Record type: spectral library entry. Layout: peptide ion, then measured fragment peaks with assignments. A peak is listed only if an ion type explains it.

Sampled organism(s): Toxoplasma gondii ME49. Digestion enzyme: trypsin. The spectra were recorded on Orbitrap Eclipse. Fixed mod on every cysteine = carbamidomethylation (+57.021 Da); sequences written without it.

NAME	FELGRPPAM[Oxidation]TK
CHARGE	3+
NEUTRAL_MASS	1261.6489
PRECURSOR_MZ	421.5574
Mass  I(rel)  Ion
120.0805  100  F immonium
129.1018  30  y1-H2O
249.1236  29  a2
461.7781  29  y9-CH4SO++
493.7778  21  y9++
147.1125  13  y1
558.2979  12  y10++
248.1602  11  y2
437.2355  8  y8++
526.2999  8  y10-CH4SO++
327.2125  7  int. LGR
130.0863  6  y1-NH3
660.3432  6  y6
596.3416  6  y6-CH4SO
405.2361  6  y8-CH4SO++
809.4630  5  y8-CH4SO
277.1176  5  b2
230.1513  5  y2-H2O
Confidence: confident, 99%

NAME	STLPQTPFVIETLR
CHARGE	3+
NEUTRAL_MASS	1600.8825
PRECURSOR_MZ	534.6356
Mass  I(rel)  Ion
631.3776  100  y5
518.2931  66  y4
974.5662  60  y8
730.4457  49  y6
226.1179  33  int. PQ
327.1656  29  int. PQT
389.2501  29  y3
1075.6141  22  y9
120.0800  20  F immonium
877.5128  19  y7
284.1597  17  b3-H2O
175.1179  14  y1
309.1552  13  int. PQT-H2O
217.1328  12  int. PF-CO
189.0861  12  b2
245.1279  12  int. PF
872.4503  11  b8
571.2877  10  int. PQTPF
610.3170  10  b6-H2O
487.7895  9  y8++
628.3309  9  b6
171.0756  9  b2-H2O
529.3039  8  y9-H2O++
500.2796  7  y4-H2O
854.4435  6  b8-H2O
440.2509  6  int. TLPQ
215.1386  6  int. TL
161.0908  6  a2
288.2035  6  y2
642.3544  6  y11-NH3++
344.1939  5  int. PFV
670.3525  5  int. PQTPFV
271.1754  4  y2-NH3
971.5173  4  b9
725.3793  4  b7
243.1348  4  int. IE
1203.6793  4  y10
316.1949  4  y5++
230.1134  3  int. QT
650.8637  3  y11++
198.1239  3  int. PQ-CO
538.3062  3  y9++
Confidence: confident, 99%